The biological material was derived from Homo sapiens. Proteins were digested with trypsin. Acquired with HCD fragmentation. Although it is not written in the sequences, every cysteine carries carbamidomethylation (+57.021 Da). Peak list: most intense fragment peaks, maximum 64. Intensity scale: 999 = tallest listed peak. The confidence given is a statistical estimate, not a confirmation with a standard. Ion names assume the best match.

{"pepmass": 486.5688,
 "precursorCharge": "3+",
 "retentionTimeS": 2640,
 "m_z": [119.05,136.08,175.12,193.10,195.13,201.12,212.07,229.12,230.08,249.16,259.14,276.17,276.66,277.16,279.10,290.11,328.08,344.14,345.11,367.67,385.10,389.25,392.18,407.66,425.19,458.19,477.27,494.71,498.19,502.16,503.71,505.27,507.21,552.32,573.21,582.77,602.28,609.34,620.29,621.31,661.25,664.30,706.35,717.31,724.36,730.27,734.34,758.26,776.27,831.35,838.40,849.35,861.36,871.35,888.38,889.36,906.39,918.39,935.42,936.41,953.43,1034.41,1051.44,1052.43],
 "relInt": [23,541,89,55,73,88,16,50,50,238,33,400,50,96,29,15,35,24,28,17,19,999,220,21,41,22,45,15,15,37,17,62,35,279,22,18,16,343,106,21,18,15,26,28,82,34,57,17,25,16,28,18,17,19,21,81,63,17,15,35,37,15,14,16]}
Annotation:
y1: 175.12
y2: 276.17
y3: 389.25
y3++: 195.13
y4: 552.32
y4++: 276.66
y5: 609.34
y6: 724.36
y7: 838.40
y8: 953.43
b2: 277.16
b3: 392.18
b4: 505.27
b5: 620.29
b6: 734.34
b8: 906.39
y6-H2O: 706.35
y8-H2O: 935.42
y8-NH3: 936.41
y10-NH3++: 582.77
y11-NH3++: 664.30
b5-H2O: 602.28
b6-NH3: 717.31
b7-H2O: 831.35
b8-H2O: 888.38
b8-NH3: 889.36
b9-H2O: 1051.44
b9-NH3: 1052.43
a2: 249.16
a4: 477.27
int DL-CO: 201.12
int DL: 229.12
int DN: 230.08
int YD: 279.10
int DLD: 344.14
int DND: 345.11
int DLDN: 458.19
int YDLD: 507.21
Y immonium: 136.08
Candidates, best first:
* LYDLDNDGYITR | 0.99
Chemical formula: C64H96N16O23
Calculated mass: 1456.6834 Da
Backbone bonds with an ion: 10 of 11
Protein match: Neuronal calcium sensor 1 (NCS1, P62166)
Protein positions: 107-118
Order taken from the database: L1-Y2